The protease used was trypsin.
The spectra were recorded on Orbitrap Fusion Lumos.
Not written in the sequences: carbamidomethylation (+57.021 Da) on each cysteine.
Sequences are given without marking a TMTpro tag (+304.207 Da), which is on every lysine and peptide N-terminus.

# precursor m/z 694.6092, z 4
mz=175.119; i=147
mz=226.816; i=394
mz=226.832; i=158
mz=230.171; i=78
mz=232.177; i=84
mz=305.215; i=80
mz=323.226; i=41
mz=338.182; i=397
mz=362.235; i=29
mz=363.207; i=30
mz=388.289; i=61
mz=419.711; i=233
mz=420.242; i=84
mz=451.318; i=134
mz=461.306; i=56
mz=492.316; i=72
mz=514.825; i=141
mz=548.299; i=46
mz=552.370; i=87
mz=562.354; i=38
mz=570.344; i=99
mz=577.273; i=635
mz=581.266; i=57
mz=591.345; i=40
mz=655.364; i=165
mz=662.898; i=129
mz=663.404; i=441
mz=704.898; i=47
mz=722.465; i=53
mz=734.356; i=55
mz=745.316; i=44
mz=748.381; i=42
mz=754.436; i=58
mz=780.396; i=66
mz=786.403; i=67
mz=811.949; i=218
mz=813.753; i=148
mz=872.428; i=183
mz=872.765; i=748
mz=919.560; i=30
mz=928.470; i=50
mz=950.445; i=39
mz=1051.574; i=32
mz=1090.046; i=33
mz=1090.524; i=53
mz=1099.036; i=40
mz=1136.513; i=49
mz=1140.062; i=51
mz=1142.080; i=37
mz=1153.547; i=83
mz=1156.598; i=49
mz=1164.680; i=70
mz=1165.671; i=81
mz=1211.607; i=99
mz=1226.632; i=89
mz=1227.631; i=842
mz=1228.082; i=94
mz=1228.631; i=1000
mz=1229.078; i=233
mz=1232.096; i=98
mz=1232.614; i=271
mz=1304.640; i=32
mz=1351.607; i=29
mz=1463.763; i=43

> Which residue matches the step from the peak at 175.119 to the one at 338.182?
The spacing comes out at 163.063. That corresponds to tyrosine (Y), residue mass 163.063.

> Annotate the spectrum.
175.12 (y1 +R), 338.18 (y2 +Y), 581.27 (y4 +NE), 419.71 (y6++ +TR), 1153.55 (y8 +WE), 577.27 (y8++), 420.24 (b1 +D), 548.30 (b2 +Q), 748.38 (b4 +AE), 655.36 (b6++ +KE), 704.90 (b7++ +V), 754.44 (b8++ +V), 811.95 (b9++ +D), 950.45 (y7-NH3), 1136.51 (y8-NH3), 591.35 (a3), 305.22 (cleaved tag)

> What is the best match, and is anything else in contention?
DQAEKEVVDWETRNEYR, confident, 99%